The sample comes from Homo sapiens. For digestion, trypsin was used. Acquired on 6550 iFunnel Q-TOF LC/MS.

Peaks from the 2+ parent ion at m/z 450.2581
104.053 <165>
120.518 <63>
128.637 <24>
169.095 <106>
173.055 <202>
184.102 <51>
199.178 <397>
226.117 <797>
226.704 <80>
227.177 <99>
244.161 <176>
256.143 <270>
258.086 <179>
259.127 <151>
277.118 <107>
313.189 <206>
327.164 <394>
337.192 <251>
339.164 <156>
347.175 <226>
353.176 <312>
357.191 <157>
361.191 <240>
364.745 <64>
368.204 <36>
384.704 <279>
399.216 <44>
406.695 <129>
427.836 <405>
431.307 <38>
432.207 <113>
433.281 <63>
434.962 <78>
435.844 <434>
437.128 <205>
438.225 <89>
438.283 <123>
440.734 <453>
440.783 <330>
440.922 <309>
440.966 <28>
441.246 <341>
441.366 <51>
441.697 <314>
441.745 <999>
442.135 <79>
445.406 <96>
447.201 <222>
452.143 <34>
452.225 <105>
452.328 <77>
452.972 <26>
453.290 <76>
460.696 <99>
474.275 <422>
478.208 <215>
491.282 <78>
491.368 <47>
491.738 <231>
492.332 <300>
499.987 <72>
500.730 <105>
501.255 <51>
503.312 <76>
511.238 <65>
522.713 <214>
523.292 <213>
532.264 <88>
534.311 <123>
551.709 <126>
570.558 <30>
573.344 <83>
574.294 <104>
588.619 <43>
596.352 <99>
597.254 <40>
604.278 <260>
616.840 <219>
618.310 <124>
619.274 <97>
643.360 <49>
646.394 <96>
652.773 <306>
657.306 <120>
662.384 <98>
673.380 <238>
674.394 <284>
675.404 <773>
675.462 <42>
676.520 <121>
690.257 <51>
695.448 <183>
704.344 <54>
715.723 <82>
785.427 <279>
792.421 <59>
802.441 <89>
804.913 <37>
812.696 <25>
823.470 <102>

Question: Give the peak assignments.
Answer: 361.191 (y2) | 474.275 (y3) | 573.344 (y4) | 674.394 (y5) | 802.441 (y6) | 226.117 (b2) | 327.164 (b3) | 785.427 (y6-NH3) | 441.246 (prec-H2O++) | 441.745 (prec-NH3++)

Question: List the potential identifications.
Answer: PQTVLWR - 90%